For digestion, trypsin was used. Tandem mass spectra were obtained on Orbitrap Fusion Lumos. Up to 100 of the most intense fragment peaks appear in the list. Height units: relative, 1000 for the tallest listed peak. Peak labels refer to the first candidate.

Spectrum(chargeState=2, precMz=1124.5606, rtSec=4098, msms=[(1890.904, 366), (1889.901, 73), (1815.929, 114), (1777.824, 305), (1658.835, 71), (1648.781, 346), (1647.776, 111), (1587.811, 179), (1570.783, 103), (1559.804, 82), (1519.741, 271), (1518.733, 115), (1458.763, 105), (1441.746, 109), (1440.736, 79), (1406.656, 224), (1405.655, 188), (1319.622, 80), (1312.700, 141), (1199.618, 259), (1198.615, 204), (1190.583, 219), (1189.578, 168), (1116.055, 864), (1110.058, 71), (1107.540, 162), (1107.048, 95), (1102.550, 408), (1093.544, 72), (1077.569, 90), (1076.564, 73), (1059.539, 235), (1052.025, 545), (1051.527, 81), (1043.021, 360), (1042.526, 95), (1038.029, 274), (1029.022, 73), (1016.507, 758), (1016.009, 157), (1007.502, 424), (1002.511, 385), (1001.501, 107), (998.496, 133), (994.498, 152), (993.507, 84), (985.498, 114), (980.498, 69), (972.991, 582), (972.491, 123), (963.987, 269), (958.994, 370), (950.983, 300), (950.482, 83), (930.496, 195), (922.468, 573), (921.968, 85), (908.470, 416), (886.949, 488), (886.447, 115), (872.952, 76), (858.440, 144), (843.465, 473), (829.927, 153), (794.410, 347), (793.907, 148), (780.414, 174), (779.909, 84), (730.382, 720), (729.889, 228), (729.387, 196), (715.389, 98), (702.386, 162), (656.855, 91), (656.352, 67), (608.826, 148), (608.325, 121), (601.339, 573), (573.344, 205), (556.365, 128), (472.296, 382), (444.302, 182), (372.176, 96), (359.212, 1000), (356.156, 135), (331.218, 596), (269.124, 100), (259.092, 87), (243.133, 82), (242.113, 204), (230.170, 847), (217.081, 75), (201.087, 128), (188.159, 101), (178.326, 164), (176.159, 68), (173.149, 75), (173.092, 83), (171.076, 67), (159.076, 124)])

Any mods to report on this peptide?
Yes, the peptide is modified: a TMT 6/10/11-plex tag on the N-terminus.

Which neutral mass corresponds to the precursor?
By the relation M = (m/z − 1.00728) × 2, M is 2247.107 Da.

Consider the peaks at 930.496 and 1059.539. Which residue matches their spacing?
The observed gap, 129.043, agrees with the residue mass of glutamate (E), 129.043.

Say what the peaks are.
- 1189.578: y12
- 1405.655: y14 +SE
- 1518.733: y15 +I
- 1647.776: y16 +E
- 1889.901: y18 +LE
- 359.212: b1 +(tmt)-E
- 472.296: b2 +L
- 601.339: b3 +E
- 730.382: b4 +E
- 843.465: b5 +I
- 930.496: b6 +S
- 1059.539: b7 +E
- 729.387: b10++ +RLE
- 793.907: b11++ +E
- 886.447: b14++ +AGG
- 921.968: b15++ +A
- 972.491: b16++ +T
- 1016.009: b17++ +S
- 1051.527: b18++ +A
- 201.087: y2-NH3
- 1198.615: b8-NH3
- 656.352: b9-NH3++
- 1440.736: b10-NH3
- 1042.526: b18-H2O++
- 1043.021: b18-NH3++
- 331.218: a1
- 444.302: a2
- 573.344: a3
- 702.386: a4
- 1116.055: precursor-NH3++
- 372.176: internal LEE
- 230.170: cleaved tag
- 656.855: b9-NH3++ isotope
- 729.889: b10++ isotope
- 1190.583: y12 isotope
- 1199.618: b8-NH3 isotope
- 1406.656: y14 isotope
- 1441.746: b10-NH3 isotope

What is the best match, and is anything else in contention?
(tmt)-ELEEISERLEEAGGATSAQ
Estimated confidence: 99%

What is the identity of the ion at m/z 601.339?
m/z 601.339 represents b3, namely the first 3 residues (ELE), charge 1+.

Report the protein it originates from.
Myosin-2 (Myh2, G3UW82), residues 1149 to 1167; it is shared, with other genes numbering 3.